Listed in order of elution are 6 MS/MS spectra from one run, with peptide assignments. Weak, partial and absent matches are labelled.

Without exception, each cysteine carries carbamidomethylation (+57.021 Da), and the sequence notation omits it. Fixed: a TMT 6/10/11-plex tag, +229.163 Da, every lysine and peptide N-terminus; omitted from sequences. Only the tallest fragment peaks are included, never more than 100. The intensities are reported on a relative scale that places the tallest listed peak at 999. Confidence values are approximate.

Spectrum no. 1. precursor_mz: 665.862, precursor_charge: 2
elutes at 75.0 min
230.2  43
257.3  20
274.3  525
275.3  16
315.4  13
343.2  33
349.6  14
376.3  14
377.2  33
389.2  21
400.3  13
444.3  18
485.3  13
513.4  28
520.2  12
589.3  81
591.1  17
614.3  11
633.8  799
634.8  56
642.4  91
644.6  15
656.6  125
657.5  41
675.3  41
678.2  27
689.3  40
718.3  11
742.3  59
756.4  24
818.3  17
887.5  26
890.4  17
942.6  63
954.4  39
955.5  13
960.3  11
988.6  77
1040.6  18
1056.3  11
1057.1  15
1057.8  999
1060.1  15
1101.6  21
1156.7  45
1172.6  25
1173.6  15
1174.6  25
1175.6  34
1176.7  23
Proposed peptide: LGLQ(+0.98)NGEDVR
Confidence: 0.98
Peaks accounted for:
| m/z | ion |
|---|---|
| 1057.8 | b8 |
| 274.3 | y2 |
| 656.6 | precursor-H2O²⁺ |
| 642.4 | b4 |
| 988.6 | y9 |
| 942.6 | b7 |
| 1156.7 | b9 |
| 689.3 | y6 |
| 343.2 | b1 |
| 513.4 | b3 |
| 756.4 | b5 |
| 389.2 | y3 |
| 257.3 | y2-NH3 |

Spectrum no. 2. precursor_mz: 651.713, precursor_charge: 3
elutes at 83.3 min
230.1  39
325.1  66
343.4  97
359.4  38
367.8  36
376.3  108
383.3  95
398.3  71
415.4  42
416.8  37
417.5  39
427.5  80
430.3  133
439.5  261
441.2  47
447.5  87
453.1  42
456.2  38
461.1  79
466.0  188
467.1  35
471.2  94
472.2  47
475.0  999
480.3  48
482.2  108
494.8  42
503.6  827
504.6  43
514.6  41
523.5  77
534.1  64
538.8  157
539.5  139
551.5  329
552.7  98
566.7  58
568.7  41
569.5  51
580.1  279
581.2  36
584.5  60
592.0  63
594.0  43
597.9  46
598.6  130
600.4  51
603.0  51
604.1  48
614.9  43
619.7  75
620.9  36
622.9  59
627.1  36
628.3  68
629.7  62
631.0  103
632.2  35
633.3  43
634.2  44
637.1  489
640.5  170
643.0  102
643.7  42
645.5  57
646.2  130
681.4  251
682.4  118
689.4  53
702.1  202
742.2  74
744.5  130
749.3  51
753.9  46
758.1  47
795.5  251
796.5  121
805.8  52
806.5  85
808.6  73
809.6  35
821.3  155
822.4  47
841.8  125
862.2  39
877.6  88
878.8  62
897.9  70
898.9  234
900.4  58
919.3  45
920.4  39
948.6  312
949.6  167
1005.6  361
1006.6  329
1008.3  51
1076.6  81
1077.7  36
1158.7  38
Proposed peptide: HLAPTQAPINPIGAAPR
Confidence: 0.99
Peaks accounted for:
| m/z | ion |
|---|---|
| 475.0 | b7²⁺ |
| 503.6 | y10²⁺ |
| 637.1 | b10²⁺ |
| 1005.6 | y10 |
| 551.5 | b3 |
| 948.6 | b7 |
| 580.1 | b9²⁺ |
| 439.5 | b6²⁺ |
| 681.4 | y7 |
| 795.5 | y8 |
| 702.1 | y14²⁺ |
| 949.6 | b7 13C |
| 538.8 | y11²⁺ |
| 841.8 | b15²⁺ |
| 796.5 | y8 13C |
| 682.4 | y7 13C |
| 552.7 | b3 13C |
| 343.4 | y3 |
| 471.2 | y5 |
| 877.6 | b6 |
| 1076.6 | y11 |
| 398.3 | y8²⁺ |
| 878.8 | b6 13C |
| 603.0 | y12²⁺ |
| 480.3 | b2 |
| 1158.7 | b9 |
| 1077.7 | y11 13C |

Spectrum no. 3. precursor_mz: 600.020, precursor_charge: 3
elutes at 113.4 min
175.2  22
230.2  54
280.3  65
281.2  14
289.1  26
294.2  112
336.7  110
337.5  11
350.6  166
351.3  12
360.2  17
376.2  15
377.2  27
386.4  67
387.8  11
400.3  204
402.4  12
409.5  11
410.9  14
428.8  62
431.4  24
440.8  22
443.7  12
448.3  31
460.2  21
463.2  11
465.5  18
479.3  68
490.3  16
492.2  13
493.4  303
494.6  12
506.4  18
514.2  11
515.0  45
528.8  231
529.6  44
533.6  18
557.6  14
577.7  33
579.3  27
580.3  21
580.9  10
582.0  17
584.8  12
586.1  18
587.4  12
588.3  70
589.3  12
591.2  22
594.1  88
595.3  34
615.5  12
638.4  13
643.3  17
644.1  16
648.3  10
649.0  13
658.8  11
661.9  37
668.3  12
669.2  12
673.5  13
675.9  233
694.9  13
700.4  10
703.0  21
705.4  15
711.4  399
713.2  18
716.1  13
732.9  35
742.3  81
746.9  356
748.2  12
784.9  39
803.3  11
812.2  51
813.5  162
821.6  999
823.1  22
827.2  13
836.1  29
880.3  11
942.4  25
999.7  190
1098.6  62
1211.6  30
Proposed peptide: KIVGEAFFAAMR
Confidence: 0.99
Peaks accounted for:
| m/z | ion |
|---|---|
| 711.4 | b9²⁺ |
| 746.9 | b10²⁺ |
| 493.4 | b5²⁺ |
| 675.9 | b8²⁺ |
| 528.8 | b6²⁺ |
| 400.3 | b3²⁺ |
| 999.7 | y9 |
| 350.6 | b2²⁺ |
| 813.5 | y7 |
| 294.2 | b1²⁺ |
| 742.3 | y6 |
| 428.8 | b4²⁺ |
| 1098.6 | y10 |
| 448.3 | y4 |
| 1211.6 | y11 |
| 377.2 | y3 |
| 942.4 | y8 |
| 431.4 | y4-NH3 |
| 175.2 | y1 |

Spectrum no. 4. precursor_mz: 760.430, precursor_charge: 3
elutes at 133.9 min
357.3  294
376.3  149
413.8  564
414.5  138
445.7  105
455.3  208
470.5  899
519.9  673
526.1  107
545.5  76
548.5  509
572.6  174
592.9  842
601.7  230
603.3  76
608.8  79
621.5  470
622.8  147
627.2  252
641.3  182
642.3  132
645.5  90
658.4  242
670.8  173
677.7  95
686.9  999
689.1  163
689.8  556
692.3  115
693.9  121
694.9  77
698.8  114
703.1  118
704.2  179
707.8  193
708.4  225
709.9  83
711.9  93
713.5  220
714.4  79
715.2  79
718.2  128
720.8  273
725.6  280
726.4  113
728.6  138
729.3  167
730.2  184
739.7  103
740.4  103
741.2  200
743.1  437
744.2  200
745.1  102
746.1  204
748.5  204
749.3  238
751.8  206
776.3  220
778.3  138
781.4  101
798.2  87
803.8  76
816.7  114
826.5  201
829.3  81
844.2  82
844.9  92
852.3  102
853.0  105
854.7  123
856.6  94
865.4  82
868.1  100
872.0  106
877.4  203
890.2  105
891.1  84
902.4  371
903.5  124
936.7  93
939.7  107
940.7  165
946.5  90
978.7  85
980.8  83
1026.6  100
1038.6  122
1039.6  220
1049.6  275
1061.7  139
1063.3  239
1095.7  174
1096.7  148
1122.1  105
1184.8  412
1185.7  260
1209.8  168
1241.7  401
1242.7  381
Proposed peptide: GGAGAVAILVGPNAPIVMEGTR
Confidence: 0.90
Peaks accounted for:
| m/z | ion |
|---|---|
| 470.5 | b9²⁺ |
| 592.9 | y11²⁺ |
| 519.9 | b10²⁺ |
| 413.8 | b8²⁺ |
| 689.8 | b14²⁺ |
| 548.5 | b11²⁺ |
| 621.5 | y12²⁺ |
| 1184.8 | y11 |
| 1241.7 | y12 |
| 1242.7 | y12 13C |
| 902.4 | y8 |
| 1185.7 | y11 13C |
| 713.5 | b7 |
| 826.5 | b8 |
| 1095.7 | b11 |
| 670.8 | y13²⁺ |
| 1096.7 | b11 13C |
| 903.5 | y8 13C |
| 1038.6 | b10 |
| 692.3 | y6 |
| 939.7 | b9 |
| 844.2 | b17²⁺ |
| 714.4 | b7 13C |

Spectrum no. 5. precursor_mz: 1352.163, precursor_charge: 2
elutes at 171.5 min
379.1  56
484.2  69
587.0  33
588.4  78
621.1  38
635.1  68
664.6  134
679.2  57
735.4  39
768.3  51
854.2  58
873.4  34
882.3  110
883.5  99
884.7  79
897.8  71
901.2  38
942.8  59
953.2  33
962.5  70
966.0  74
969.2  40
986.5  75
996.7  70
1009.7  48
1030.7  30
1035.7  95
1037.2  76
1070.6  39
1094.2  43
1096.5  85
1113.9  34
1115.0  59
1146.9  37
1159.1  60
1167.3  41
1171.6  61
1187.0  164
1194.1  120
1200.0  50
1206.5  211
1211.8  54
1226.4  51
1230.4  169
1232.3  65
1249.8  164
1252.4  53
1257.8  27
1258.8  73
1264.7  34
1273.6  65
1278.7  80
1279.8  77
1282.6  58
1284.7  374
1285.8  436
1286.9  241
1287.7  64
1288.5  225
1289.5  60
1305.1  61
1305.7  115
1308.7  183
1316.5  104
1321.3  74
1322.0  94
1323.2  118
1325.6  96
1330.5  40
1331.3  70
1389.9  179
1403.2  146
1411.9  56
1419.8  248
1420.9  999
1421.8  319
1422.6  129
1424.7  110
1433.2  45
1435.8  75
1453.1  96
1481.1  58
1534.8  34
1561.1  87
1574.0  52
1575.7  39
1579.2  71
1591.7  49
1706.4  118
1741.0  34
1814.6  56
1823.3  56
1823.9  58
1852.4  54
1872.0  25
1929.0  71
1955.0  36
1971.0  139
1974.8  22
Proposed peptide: GFTEAFTEGDPASELSTFLAPMR
Confidence: 0.75
Peaks accounted for:
| m/z | ion |
|---|---|
| 1284.7 | b10 |
| 1419.8 | y13 |
| 664.6 | b4 |
| 1305.7 | y12-NH3 |
| 1424.7 | a12 |
| 882.3 | b6 |
| 1035.7 | y9 |
| 1574.0 | y15-H2O |
| 735.4 | b5 |
| 1534.8 | y14 |

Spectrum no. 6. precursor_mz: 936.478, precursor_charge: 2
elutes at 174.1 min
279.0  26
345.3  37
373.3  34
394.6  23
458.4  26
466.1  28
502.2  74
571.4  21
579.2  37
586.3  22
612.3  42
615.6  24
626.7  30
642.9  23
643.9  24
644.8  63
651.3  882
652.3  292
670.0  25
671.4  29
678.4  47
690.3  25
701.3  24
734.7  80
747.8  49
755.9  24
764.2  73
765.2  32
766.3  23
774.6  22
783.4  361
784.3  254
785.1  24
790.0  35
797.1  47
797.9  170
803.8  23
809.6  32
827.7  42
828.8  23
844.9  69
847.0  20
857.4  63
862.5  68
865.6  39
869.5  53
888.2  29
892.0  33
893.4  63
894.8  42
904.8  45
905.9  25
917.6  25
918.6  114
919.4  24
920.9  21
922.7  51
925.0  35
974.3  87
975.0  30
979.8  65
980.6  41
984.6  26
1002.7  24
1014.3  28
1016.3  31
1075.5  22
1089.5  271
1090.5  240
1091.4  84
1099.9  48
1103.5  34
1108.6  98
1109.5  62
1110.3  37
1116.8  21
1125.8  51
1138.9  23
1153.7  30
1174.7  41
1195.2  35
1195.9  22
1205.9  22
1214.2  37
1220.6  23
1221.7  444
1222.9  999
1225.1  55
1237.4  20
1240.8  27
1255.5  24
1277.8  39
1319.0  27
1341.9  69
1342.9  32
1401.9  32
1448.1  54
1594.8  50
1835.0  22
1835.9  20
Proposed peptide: YYNIPVEIPAGFEM
Confidence: 0.99
Peaks accounted for:
| m/z | ion |
|---|---|
| 651.3 | y6 |
| 1221.7 | b8 |
| 783.4 | b4 |
| 1089.5 | y10 |
| 1108.6 | b7 |
| 974.3 | y9-H2O |
| 862.5 | b5-H2O |
| 893.4 | y8 |
| 1109.5 | b7 13C |

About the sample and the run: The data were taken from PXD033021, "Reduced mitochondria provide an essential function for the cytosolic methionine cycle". Source species: Paratrimastix pyriformis. Recorded for this sample: material: cells; tmt channels: differential centrifugation subcellular fractions (LOPIT). The protein sample was treated with trypsin for digestion. The spectra come from Orbitrap Fusion, and fragmentation was by CID. The fragment scans are low resolution (about ±0.5 m/z).